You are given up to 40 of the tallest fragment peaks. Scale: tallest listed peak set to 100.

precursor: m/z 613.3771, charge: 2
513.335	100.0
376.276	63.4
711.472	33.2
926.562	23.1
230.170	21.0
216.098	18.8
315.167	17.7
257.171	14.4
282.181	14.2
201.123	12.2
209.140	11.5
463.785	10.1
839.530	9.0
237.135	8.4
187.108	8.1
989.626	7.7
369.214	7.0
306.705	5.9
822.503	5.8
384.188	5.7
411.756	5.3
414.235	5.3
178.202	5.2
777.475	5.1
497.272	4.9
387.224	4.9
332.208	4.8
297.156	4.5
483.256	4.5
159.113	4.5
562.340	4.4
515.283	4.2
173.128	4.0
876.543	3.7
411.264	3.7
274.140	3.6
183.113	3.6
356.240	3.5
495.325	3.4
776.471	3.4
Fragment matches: y1 at 376.276, y2 at 513.335, y4 at 711.472, y4^2 at 356.240, y5 at 839.530, y6 at 926.562, y6^2 at 463.785, b2 at 201.123, b4 at 387.224, b5 at 515.283, y2-18 at 495.325, y5-17 at 822.503, y5-17^2 at 411.756, b2-18 at 183.113, b3-18 at 282.181, b4-18 at 369.214, b5-18 at 497.272, a2 at 173.128, internal-SV-28 at 159.113, internal-SV at 187.108, internal-VH-28 at 209.140, internal-SQ at 216.098, internal-VH at 237.135, internal-SVS at 274.140, internal-VSQ-18 at 297.156, internal-VSQ at 315.167, internal-VSQV at 414.235, cleaved tag at 230.170
Peptide: LSVSQVVHK(tmt)
Match confidence: 99%
Modifications: a TMT 6/10/11-plex tag on K9; Calculated mass: 1224.7393 Da; Bonds covered: 6 of 8; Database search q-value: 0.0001; Stretches of unproven order: L1-S2

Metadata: The sample was prepared from Mus musculus. The peptides result from digestion with trypsin. MS2 spectra: HCD, acquired on Orbitrap Fusion Lumos.